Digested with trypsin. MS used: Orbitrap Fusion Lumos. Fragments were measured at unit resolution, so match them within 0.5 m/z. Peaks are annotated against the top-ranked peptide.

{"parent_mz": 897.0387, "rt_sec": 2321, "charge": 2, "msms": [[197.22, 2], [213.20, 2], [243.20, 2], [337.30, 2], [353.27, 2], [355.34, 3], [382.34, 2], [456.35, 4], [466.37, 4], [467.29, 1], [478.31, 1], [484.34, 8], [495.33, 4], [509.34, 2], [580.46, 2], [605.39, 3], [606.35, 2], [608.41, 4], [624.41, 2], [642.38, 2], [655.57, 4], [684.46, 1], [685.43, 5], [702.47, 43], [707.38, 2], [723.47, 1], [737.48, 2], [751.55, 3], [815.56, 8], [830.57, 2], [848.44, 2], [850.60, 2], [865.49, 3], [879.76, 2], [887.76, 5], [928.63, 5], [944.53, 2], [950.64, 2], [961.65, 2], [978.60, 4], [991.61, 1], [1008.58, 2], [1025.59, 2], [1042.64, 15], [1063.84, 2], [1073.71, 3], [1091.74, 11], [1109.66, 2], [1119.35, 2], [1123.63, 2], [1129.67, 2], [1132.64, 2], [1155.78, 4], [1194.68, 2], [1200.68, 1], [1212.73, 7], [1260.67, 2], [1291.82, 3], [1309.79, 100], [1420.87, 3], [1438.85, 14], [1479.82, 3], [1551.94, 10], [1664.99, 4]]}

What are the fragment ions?
1309.79 (y12), 702.47 (y6), 1042.64 (y9), 1438.85 (y13), 1091.74 (b10), 1551.94 (y14), 815.56 (y7), 484.34 (b4), 1212.73 (y11), 685.43 (y6-NH3), 928.63 (y8), 466.37 (b4-H2O), 655.57 (y12^2), 978.60 (b9), 1155.78 (y10), 1664.99 (y15), 456.35 (a4), 605.39 (y5), 1291.82 (y12-H2O), 1420.87 (y13-H2O), 751.55 (b7), 355.34 (b3), 1073.71 (b10-H2O), 865.49 (b8), 1194.68 (y11-H2O), 337.30 (b3-H2O), 606.35 (y5 13C)

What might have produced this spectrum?
KLLEPGINLIPPFVSR
Estimated probability: 99%

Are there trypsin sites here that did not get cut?
missed=1; after K1.

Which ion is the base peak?
The peak at m/z 1309.79 is assigned to y12, which represents the last 12 residues (PGINLIPPFVSR), charge 1+.